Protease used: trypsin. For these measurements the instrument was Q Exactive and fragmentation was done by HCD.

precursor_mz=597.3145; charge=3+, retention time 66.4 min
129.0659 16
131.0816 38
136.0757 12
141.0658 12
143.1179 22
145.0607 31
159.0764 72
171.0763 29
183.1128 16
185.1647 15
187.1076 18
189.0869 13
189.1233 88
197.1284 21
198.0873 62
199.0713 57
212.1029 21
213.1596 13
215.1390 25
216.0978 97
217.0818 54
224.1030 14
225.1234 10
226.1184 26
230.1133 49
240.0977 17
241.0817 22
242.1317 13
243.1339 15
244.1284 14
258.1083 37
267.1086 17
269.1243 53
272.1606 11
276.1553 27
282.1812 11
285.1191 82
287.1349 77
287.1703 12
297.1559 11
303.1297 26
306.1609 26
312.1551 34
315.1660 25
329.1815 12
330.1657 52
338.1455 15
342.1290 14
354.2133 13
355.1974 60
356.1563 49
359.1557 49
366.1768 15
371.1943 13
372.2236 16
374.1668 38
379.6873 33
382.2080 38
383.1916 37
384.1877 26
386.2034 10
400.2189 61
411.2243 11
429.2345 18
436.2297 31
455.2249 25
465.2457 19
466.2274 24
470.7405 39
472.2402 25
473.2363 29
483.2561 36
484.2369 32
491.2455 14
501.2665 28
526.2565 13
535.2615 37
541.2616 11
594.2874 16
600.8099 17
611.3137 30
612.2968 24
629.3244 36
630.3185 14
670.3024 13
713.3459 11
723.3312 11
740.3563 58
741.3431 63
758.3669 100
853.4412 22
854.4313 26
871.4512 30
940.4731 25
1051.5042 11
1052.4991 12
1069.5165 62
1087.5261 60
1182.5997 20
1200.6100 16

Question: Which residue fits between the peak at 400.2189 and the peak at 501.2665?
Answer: The gap comes to 101.0476. The residue that fits is threonine (T), residue mass 101.0477.

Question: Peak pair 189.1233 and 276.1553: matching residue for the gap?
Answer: The difference is 87.0320, which corresponds to serine (S), residue mass 87.0320.

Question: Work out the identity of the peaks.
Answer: internal GA = 129.0659, internal SA-CO = 131.0816, internal SA-H2O = 141.0658, internal SG = 145.0607, internal SA = 159.0764, internal IV-CO = 185.1647, internal VS = 187.1076, internal SE-CO = 189.0869, y2 = 189.1233, internal IT-H2O = 197.1284, b2-H2O = 198.0873, b2-NH3 = 199.0713, internal TQ-H2O = 212.1029, internal IV = 213.1596, internal IT = 215.1390, b2 = 216.0978, internal SE = 217.0818, internal EL-H2O = 225.1234, internal VSG-H2O = 226.1184, internal TQ = 230.1133, internal QE-H2O = 240.0977, internal EL = 243.1339, internal VSG = 244.1284, internal QE = 258.1083, b3-H2O = 269.1243, internal SAI = 272.1606, y3 = 276.1553, b3 = 287.1349, internal SGAS = 303.1297, internal ELS-H2O = 312.1551, internal VSGA = 315.1660, y4-H2O = 329.1815, internal ELS = 330.1657, internal TQE = 359.1557, internal QEL = 371.1943, a4 = 372.2236, b4-H2O = 382.2080, b4-NH3 = 383.1916, y5-H2O = 386.2034, b4 = 400.2189, internal SEIV = 429.2345, internal ITQE = 472.2402, y6-H2O = 473.2363, b5-H2O = 483.2561, b5-NH3 = 484.2369, y6 = 491.2455, b5 = 501.2665, b6-H2O = 611.3137, b6-NH3 = 612.2968, b6 = 629.3244, b7-H2O = 740.3563, b7-NH3 = 741.3431, b7 = 758.3669, b8-H2O = 853.4412, b8-NH3 = 854.4313, b8 = 871.4512, b9-H2O = 940.4731, b10-H2O = 1069.5165, b10 = 1087.5261, b11-H2O = 1182.5997, b11 = 1200.6100

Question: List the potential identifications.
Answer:
1. QSAITQELSEIVSGASAV, strong, 90%

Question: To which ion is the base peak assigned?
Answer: The ion observed at m/z 758.3669 is b7. It represents the first 7 residues (QSAITQE), charge 1+.

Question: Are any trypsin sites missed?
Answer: No.

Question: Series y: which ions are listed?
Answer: y2, y3 and y6.